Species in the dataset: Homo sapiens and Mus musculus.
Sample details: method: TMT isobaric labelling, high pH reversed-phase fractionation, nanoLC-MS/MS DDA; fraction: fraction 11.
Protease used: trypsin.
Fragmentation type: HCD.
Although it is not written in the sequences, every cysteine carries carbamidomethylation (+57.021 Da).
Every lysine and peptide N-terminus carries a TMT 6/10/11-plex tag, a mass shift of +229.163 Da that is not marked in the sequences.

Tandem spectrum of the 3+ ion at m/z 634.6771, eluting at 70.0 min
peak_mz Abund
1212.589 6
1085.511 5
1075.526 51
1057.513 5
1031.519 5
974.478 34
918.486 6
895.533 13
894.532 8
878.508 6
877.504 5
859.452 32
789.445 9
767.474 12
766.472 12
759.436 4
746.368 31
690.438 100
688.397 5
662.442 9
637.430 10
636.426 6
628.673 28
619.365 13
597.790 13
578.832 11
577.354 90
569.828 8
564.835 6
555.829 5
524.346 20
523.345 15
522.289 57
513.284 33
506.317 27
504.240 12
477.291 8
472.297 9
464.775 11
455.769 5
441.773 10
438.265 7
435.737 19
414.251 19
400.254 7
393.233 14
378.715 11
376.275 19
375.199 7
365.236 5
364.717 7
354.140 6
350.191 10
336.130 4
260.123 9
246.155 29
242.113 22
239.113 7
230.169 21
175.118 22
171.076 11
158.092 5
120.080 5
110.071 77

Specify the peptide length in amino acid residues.
Peptide length = 14 residues.

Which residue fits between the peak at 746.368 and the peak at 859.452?
Delta = 113.084; match: leucine or isoleucine (L/I) (residue mass 113.084).

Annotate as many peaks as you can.
175.118: y1 +R
246.155: y2 +A
375.199: y3 +E
504.240: y4 +E
746.368: y6 +LE
859.452: y7 +L
974.478: y8 +D
1075.526: y9 +T
1212.589: y10 +H
393.233: b1 +Y
506.317: b2 +L
577.354: b3 +A
690.438: b4 +L
414.251: b5^2 +H
464.775: b6^2 +T
522.289: b7^2 +D
578.832: b8^2 +L
158.092: y1-NH3
1057.513: y9-H2O
597.790: y10-H2O^2
455.769: b6-H2O^2
513.284: b7-H2O^2
569.828: b8-H2O^2
365.236: a1
662.442: a4
628.673: precursor-H2O^3
239.113: int. HT
336.130: int. HTD-H2O
354.140: int. HTD
110.071: H immonium
230.169: intact tag

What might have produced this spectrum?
{"YLALHTDLLEEEAR": "secure"}
Probably mixed in: LEFHNIETGIITER (3+), giving b2 472.297, b3 619.365, y6 688.397, y7 789.445, y8 918.486